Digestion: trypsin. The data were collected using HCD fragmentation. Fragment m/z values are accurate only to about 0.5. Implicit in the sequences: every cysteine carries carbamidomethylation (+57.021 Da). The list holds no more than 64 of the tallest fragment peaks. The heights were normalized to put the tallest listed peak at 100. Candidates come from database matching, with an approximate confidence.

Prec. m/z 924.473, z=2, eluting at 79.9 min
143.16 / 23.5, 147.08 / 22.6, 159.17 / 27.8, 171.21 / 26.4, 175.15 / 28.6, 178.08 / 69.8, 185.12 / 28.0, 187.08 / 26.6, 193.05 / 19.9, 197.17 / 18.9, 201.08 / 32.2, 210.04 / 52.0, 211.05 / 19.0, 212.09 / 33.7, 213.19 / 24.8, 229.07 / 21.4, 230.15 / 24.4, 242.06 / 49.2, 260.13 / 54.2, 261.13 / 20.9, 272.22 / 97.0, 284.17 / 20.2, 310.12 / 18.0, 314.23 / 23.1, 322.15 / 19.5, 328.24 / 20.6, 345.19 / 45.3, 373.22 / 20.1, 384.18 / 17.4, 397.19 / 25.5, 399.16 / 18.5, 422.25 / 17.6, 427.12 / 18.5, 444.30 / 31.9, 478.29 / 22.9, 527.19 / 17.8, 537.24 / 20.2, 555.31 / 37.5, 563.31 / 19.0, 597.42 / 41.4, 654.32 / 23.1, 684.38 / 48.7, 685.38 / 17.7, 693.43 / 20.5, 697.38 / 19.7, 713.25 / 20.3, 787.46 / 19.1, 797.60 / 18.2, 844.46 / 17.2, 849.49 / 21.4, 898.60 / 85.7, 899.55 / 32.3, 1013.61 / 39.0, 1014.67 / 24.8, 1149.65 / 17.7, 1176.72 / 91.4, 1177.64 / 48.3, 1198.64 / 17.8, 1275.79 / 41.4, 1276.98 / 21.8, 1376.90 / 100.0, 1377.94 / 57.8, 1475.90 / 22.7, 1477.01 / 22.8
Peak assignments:
ion	m/z
y1	175.15
y2	272.22
y5	597.42
y6	684.38
y7	797.60
y8	898.60
y9	1013.61
y10	1176.72
y11	1275.79
y12	1376.90
y13	1475.90
b3	260.13
b4	373.22
y3-NH3	384.18
b3-H2O	242.06
b6-H2O	555.31
a5	444.30
y6 13C	685.38
y8 13C	899.55
y9 13C	1014.67
y10 13C	1177.64
y11 13C	1276.98
y12 13C	1377.94
y13 13C	1477.01
Best candidate: GSDLVTVYDTLSPVEPR
Estimated probability: 99%
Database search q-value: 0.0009